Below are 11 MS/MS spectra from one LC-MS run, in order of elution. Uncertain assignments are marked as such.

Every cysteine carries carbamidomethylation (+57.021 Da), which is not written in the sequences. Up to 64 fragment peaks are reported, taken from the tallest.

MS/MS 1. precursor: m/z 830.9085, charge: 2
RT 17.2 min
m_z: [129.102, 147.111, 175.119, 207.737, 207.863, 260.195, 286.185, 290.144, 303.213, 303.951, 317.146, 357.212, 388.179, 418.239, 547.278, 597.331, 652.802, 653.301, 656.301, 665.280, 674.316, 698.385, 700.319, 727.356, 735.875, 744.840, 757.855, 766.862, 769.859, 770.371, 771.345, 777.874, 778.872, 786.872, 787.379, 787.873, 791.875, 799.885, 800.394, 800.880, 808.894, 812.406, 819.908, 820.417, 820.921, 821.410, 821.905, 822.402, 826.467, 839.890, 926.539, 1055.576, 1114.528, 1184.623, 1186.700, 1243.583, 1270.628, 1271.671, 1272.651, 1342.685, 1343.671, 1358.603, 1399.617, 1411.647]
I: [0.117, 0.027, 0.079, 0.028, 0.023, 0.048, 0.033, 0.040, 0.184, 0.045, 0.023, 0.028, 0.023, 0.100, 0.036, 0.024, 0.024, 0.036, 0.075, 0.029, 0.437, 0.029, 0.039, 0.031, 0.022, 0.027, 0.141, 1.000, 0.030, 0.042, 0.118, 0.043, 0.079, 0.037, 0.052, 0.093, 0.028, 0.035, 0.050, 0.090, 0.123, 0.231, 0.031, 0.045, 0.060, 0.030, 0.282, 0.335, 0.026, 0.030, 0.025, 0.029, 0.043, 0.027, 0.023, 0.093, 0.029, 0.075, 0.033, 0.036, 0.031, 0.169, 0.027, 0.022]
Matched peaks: none
Candidate: not identified

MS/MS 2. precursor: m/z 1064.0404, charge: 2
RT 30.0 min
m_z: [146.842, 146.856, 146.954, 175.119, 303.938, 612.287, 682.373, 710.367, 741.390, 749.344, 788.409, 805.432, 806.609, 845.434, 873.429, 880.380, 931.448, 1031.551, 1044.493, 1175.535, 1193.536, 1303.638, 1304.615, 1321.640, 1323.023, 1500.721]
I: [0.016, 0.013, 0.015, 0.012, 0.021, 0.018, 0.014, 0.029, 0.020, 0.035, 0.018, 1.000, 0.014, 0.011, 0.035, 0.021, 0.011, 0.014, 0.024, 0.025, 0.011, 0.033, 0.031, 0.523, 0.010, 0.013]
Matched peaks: 682.373 [y5], 175.119 [y1], 845.434 [y6]
Candidate: RPSQEHFRRSYQEHIR via the M+1 peak, 0.25; else anything else, 0.75

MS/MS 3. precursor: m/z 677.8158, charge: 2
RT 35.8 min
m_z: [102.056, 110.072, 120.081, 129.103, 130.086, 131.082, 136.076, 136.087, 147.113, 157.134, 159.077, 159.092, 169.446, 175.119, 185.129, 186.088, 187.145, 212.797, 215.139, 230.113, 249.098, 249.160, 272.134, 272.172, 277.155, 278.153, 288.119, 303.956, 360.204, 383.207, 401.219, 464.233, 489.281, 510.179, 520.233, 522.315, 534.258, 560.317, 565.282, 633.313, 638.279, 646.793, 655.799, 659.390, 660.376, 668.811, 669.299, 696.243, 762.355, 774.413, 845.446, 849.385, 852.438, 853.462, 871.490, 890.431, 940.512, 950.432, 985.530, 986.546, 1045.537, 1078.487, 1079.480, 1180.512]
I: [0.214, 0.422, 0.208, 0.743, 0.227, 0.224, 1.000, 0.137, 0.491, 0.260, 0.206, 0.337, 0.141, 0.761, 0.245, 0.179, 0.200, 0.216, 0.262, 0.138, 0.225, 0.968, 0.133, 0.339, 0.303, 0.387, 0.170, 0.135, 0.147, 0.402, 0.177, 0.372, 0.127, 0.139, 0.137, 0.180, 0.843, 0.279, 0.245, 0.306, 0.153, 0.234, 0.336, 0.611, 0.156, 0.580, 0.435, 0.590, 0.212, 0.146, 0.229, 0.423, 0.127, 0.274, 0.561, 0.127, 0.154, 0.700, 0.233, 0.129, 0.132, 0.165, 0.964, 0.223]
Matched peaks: 175.119 [y1], 659.390 [y6], 696.243 [b7], 668.811 [parent-18^2+], 669.299 [parent-17^2+], 560.317 [y5], 845.446 [y8], 1180.512 [b12], 102.056 [immonium E], 774.413 [y7], 510.179 [b5], 272.134 [y2-17], 1045.537 [y10], 489.281 [y4]
Candidate: ATDAEADVASLNR, carrying a sodium ion in place of a proton (+21.982 Da) at an undetermined site, 0.90

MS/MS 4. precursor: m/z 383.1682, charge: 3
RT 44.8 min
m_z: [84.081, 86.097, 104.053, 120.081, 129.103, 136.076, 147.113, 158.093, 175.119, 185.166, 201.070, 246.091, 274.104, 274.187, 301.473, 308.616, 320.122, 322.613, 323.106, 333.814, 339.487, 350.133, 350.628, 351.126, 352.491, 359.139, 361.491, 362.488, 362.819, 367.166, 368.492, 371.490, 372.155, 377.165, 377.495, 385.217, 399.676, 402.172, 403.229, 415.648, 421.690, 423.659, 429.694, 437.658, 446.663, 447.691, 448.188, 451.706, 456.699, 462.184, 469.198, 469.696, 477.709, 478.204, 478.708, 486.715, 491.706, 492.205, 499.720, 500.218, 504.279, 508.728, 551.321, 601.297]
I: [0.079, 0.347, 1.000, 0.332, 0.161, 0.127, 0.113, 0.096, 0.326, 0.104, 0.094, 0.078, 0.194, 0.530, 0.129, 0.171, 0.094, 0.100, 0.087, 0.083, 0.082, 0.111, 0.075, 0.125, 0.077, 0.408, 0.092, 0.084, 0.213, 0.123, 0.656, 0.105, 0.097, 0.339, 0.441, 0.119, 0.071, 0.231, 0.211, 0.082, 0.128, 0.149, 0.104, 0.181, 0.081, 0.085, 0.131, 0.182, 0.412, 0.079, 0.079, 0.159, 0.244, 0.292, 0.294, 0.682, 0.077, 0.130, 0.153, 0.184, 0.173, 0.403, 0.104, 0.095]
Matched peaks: none
Candidate: unidentified

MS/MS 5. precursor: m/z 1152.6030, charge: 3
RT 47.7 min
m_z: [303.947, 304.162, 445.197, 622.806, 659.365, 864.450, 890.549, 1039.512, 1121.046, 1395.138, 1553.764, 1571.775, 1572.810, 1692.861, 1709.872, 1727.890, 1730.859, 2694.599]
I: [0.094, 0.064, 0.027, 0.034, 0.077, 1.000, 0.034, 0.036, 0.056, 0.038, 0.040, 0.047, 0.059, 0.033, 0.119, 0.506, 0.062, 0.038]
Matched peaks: 659.365 [y6]
Candidate: M[Oxidation]GPPPWWDLSPALTMRLRLLASFSGGGLAWR, 0.30; else anything else, 0.70

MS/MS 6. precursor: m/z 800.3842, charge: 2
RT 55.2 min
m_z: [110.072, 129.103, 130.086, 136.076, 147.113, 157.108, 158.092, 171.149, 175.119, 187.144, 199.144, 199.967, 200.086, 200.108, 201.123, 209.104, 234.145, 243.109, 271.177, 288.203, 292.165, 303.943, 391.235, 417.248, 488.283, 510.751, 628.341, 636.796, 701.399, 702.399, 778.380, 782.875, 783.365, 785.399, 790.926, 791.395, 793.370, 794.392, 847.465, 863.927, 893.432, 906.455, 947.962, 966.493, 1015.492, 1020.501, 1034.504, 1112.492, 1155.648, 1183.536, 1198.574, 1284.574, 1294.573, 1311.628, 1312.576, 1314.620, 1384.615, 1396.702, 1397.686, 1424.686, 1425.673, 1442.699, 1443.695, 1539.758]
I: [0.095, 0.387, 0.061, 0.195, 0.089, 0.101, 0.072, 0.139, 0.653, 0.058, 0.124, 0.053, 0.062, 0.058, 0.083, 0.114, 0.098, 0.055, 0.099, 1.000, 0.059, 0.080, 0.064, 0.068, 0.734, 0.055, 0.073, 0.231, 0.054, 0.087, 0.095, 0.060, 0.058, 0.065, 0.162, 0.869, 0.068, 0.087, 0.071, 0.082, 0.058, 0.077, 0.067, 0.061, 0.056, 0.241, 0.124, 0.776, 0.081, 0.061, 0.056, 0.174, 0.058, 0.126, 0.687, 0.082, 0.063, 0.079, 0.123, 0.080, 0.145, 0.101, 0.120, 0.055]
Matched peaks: none
Candidate: not identified

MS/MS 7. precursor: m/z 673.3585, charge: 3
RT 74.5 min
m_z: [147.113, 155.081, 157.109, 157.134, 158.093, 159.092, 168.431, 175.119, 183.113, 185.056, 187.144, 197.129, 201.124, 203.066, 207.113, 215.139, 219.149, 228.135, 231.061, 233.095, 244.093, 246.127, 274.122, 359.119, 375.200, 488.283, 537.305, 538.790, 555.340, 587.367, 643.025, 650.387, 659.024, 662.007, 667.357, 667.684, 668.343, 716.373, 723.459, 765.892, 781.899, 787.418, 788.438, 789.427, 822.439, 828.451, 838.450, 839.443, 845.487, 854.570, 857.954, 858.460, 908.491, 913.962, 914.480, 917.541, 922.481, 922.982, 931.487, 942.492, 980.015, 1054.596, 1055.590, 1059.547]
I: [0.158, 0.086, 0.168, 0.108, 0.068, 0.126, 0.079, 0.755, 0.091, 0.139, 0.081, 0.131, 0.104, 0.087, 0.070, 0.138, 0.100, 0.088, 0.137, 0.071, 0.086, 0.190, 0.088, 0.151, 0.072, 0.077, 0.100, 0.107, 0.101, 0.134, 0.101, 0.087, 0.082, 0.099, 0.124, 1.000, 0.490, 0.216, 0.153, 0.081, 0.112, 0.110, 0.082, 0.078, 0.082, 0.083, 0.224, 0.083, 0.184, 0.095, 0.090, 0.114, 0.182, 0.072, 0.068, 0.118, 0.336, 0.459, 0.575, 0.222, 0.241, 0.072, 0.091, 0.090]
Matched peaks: 667.684 [parent-17^3+], 175.119 [y1], 931.487 [y16^2+], 922.982 [y16-17^2+], 922.481 [y8], 838.450 [y15^2+], 942.492 [b7], 716.373 [b12^2+], 246.127 [LC-28 internal], 157.109 [y1-18], 159.092 [immonium W], 667.357 [parent-18^3+], 858.460 [b15^2+ isotope], 781.899 [y14^2+], 538.790 [y10^2+], 555.340 [b4], 857.954 [b15^2+], 1059.547 [y10-17], 274.122 [LC internal], 155.081 [PG internal], 828.451 [b6], 822.439 [b14^2+], 765.892 [b13^2+], 488.283 [y4], 375.200 [y3], 913.962 [b16-17^2+], 158.093 [y1-17]
Candidate: RWLVLCNPGLAEVIAER plus a sodium ion in place of a proton (+21.982 Da), site not determined, 0.90

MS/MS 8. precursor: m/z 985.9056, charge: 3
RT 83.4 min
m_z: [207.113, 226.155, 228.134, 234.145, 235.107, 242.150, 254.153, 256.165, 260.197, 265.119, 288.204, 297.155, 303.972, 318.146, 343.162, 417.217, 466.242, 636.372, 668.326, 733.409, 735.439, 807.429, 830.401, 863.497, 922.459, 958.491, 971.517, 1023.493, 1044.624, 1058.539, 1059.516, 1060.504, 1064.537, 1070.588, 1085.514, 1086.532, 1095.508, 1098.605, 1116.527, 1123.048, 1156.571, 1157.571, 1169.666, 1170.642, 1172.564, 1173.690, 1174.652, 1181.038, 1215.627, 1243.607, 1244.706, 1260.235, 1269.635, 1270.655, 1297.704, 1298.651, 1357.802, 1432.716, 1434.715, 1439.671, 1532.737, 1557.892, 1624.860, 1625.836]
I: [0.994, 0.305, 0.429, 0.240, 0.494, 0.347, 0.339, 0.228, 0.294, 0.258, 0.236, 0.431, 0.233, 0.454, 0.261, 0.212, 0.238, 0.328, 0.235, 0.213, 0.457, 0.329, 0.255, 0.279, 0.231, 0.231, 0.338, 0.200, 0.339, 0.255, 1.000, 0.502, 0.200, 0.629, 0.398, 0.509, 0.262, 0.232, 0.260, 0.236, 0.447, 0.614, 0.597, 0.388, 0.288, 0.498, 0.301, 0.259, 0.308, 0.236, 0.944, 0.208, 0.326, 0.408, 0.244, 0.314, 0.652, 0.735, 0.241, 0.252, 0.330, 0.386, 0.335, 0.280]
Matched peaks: 207.113 [a2], 1244.706 [y11], 1357.802 [y12], 1070.588 [b10], 1169.666 [b11], 1173.690 [y10], 235.107 [b2], 318.146 [b3-18], 1557.892 [y14], 1044.624 [y9], 971.517 [b9], 636.372 [PKPDVV internal], 260.197 [y2], 1297.704 [b12], 733.409 [b14-18^2+], 417.217 [b4-18], 1260.235 [y23^2+]
Candidate: FSTVPKPDVVVQVSILAETEEIKAILK via the M+2 peak, 0.90

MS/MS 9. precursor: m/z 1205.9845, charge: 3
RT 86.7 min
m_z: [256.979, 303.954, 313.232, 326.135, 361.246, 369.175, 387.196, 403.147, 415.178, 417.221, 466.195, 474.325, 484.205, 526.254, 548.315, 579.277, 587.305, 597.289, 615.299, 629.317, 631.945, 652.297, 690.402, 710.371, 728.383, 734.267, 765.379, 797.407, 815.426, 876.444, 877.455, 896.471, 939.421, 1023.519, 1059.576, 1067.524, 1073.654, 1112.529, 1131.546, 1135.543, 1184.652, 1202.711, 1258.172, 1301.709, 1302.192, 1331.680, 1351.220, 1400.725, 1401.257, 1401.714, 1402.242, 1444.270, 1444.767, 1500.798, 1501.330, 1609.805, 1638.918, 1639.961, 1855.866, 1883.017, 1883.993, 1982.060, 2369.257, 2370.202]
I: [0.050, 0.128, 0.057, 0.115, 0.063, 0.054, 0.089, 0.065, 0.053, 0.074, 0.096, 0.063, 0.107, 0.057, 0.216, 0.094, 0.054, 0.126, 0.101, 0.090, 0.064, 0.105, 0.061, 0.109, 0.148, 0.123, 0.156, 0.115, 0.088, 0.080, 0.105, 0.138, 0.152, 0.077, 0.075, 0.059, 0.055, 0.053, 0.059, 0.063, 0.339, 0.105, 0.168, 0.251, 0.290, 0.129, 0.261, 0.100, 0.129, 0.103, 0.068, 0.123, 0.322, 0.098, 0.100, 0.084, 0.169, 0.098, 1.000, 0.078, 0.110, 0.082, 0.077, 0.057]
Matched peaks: 1184.652 [y21^2+], 1444.767 [y26^2+ isotope], 1351.220 [y24^2+], 1301.709 [y23^2+], 1638.918 [y14], 1258.172 [y22^2+], 728.383 [b7], 896.471 [b9-18], 597.289 [b6-18], 1444.270 [y26^2+], 797.407 [b8-18], 326.135 [b3-18], 710.371 [b7-18], 484.205 [b5-18], 1202.711 [y10], 615.299 [b6], 1500.798 [y27^2+], 815.426 [b8], 1982.060 [y17], 1883.017 [y16], 474.325 [y4], 361.246 [y3], 1073.654 [y9], 587.305 [a6], 415.178 [b4]
Candidate: EVDASLLSVVSFPAFAVEDSHLVELTKQEIITK via the M+1 peak, 0.90

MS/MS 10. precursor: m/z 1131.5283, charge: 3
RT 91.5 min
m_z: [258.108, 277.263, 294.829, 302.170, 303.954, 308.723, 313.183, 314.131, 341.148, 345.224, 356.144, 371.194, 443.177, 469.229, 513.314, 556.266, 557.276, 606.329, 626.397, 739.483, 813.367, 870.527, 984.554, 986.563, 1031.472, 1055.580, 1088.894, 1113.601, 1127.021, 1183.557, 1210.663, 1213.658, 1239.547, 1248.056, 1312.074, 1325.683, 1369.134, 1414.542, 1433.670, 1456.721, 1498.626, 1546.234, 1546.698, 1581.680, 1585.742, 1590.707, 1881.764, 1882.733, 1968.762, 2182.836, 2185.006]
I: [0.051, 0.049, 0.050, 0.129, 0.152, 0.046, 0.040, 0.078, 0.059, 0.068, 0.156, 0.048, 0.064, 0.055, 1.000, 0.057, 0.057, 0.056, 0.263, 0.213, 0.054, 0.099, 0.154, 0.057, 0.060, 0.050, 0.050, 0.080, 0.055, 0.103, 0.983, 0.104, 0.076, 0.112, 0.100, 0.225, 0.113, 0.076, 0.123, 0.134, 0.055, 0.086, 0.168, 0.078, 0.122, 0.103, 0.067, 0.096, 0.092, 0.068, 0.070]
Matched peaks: 513.314 [y5], 1210.663 [y11], 626.397 [y6], 1325.683 [y12], 739.483 [y7], 356.144 [PEE internal], 984.554 [y9], 1456.721 [y13], 302.170 [b3], 1585.742 [y14], 1183.557 [y20^2+], 1312.074 [y22^2+], 870.527 [y8], 1546.234 [y26^2+], 1113.601 [y10], 345.224 [y3], 443.177 [SPEE internal], 341.148 [PEN internal], 469.229 [PEEL internal], 1127.021 [y19^2+], 258.108 [EQ internal], 371.194 [LEQ internal]
Candidate: TLSPEELEQLDCELQEMDPENMLLPAGLR with a sodium ion in place of a proton (+21.982 Da) (unlocalised), 0.90

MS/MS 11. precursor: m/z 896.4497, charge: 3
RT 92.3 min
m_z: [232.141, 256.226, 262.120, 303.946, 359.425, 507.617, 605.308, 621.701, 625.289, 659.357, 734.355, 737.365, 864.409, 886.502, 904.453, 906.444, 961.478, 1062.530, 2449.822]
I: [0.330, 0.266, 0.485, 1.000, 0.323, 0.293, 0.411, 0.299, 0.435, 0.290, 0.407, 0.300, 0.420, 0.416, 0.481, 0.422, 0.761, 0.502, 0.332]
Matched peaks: 961.478 [b9], 1062.530 [y19^2+], 232.141 [y2]
Candidate: TCKTAQASLKTYQNEVTGLCAQGR via the M+2 peak, 0.55; else anything else, 0.45

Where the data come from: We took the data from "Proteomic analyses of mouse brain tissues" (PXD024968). The analysed material came from Mus musculus. Enzyme: trypsin. The mass spectrometer used was Q Exactive HF, with HCD as the fragmentation method.